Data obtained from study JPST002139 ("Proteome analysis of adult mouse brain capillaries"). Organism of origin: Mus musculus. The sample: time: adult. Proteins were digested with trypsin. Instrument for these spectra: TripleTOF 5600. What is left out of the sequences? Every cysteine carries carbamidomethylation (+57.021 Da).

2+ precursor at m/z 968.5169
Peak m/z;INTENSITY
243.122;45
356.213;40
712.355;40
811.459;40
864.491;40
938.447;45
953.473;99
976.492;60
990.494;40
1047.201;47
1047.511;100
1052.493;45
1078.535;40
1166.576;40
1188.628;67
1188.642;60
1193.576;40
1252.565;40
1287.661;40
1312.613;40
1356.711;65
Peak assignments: -
Top hit: none found
Neutral mass: 1935.019 Da